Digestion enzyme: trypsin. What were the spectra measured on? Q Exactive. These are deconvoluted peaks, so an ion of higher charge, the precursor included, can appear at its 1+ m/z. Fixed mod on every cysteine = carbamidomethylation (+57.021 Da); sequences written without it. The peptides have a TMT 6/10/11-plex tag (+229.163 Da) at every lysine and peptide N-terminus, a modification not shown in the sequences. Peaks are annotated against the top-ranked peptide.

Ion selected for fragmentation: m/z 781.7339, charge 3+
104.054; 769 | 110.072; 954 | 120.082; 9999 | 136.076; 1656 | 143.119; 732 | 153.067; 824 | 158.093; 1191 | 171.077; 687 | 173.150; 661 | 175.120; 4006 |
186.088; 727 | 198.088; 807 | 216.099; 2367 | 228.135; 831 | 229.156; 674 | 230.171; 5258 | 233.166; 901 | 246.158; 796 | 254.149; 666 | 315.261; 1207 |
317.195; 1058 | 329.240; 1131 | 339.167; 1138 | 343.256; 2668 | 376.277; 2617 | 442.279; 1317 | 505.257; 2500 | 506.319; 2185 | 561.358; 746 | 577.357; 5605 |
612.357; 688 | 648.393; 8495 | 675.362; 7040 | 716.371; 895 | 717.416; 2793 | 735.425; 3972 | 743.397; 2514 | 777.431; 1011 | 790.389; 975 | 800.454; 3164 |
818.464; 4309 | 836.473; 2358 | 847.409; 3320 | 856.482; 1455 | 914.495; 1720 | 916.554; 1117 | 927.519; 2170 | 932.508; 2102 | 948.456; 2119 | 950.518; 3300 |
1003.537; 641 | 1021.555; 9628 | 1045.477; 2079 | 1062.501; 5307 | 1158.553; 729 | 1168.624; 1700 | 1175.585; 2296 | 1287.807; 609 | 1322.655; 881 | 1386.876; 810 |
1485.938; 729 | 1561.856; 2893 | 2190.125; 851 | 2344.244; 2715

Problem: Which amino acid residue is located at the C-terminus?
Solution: R, arginine.

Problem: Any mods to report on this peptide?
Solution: No modification to report.

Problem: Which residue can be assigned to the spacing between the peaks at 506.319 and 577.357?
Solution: The residue matching the gap of 71.038 is alanine (A), residue mass 71.037.

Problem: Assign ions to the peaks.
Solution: 175.120: y_1 +R, 246.158: y_2 +A, 317.195: y_3 +A, 505.257: y_5 +GM, 675.362: y_7 +GL, 790.389: y_8 +D, 847.409: y_9 +G, 948.456: y_10 +T, 1062.501: y_11 +N, 1175.585: y_12 +I, 1322.655: y_13 +F, 343.256: b_1 +I, 506.319: b_2 +Y, 577.357: b_3 +A, 648.393: b_4 +A, 735.425: b_5 +S, 836.473: b_6 +T, 950.518: b_7 +N, 1021.555: b_8 +A, 1168.624: b_9 +F, 158.093: y_1-NH3, 1045.477: y_11-NH3, 1158.553: y_12-NH3, 717.416: b_5-H2O, 818.464: b_6-H2O, 932.508: b_7-H2O, 1003.537: b_8-H2O, 315.261: a_1, 186.088: internal-NA, 198.088: internal-TN-H2O, 216.099: internal-TN, 228.135: internal-IN, 104.054: imm M, 120.082: imm F, 136.076: imm Y, 230.171: intact tag

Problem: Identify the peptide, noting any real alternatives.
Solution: {"IYAASTNAFINTGDGLGMAAR": "99%"}

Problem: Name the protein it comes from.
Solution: Succinate dehydrogenase flavoprotein subunit (sdhA, Q0K8F9), residues 213 to 233.

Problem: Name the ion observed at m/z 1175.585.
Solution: m/z 1175.585 is y_12: the last 12 residues (INTGDGLGMAAR), charge 1+.

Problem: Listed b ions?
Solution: b1, b2, b3, b4, b5, b6, b7, b8 and b9.